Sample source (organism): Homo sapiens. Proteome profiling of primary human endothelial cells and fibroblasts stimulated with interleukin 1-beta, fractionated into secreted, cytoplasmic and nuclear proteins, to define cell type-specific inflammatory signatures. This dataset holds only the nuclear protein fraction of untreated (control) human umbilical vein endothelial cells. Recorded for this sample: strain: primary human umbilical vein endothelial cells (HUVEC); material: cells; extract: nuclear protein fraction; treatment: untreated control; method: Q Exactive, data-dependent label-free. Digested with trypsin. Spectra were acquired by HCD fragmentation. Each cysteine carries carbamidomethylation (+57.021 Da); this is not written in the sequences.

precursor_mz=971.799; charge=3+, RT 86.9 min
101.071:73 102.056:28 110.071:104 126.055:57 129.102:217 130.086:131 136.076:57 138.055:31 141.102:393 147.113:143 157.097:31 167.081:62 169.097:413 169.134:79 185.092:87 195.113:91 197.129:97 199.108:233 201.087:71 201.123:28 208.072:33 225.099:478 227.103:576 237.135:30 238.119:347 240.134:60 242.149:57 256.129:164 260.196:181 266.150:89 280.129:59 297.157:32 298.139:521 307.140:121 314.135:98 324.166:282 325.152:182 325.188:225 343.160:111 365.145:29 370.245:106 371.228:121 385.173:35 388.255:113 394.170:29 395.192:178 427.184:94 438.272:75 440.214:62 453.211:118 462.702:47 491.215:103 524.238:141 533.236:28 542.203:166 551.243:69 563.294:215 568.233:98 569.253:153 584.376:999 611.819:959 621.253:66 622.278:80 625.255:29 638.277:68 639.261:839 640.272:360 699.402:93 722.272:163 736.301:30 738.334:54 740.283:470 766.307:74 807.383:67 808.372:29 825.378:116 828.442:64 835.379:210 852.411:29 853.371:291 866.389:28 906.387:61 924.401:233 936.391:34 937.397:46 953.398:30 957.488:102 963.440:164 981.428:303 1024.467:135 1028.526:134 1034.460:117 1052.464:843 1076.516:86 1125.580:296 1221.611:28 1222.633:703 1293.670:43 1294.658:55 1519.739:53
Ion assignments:
147.11	y1 +K
260.20	y2 +L
388.26	y3 +Q
584.38	y5 +PV
699.40	y6 +D
828.44	y7 +Q[Deamidated]
957.49	y8 +E
1028.53	y9 +A
1125.58	y10 +P
563.29	y10 2+
1222.63	y11 +P
611.82	y11 2+
1293.67	y12 +A
225.10	b2 +SH
324.17	b3 +V
453.21	b4 +E
568.23	b5 +D
625.26	b6 +G
740.28	b7 +D
853.37	b8 +I
427.18	b8 2+
924.40	b9 +A
462.70	b9 2+
981.43	b10 +G
491.22	b10 2+
1052.46	b11 +A
129.10	y1-H2O
130.09	y1-NH3
370.25	y3-H2O
371.23	y3-NH3
722.27	b7-H2O
906.39	b9-H2O
1034.46	b11-H2O
825.38	a8
1024.47	a11
141.10	internal-AP-CO
157.10	internal-SP-CO
167.08	internal-SP-H2O
169.10	internal-AP
169.13	internal-PV-CO
185.09	internal-SP
195.11	internal-PP
197.13	internal-PV
199.11	internal-PE-CO
201.09	internal-EA
227.10	internal-PE
237.14	internal-HV
238.12	internal-PAS-H2O
240.13	internal-APA
242.15	internal-QL
256.13	internal-PAS
266.15	internal-APP
280.13	internal-PEA-H2O
297.16	internal-AGAP
298.14	internal-PEA
314.14	internal-SPE
325.19	internal-PVQ
343.16	internal-PASS
385.17	internal-SPEA
395.19	internal-PEAP
438.27	internal-PVQL
440.21	internal-DPVQ
524.24	internal-PPAEQ[Deamidated]
569.25	internal-PASSPE
639.26	internal-PPAEQ[Deamidated]D
101.07	Imm-Q
102.06	Imm-E
110.07	Imm-H
Best candidate: SHVEDGDIAGAPASSPEAPPAEQ[Deamidated]DPVQLK (firm)
Modified residues: deamidation on Q23
Calculated mass: 2912.3676 Da
Backbone bonds with an ion: 21 of 28
Protein: Ribosome-binding protein 1 (RRBP1, Q9P2E9)
Taxon: Homo sapiens
Measured neutral mass: 2912.375 Da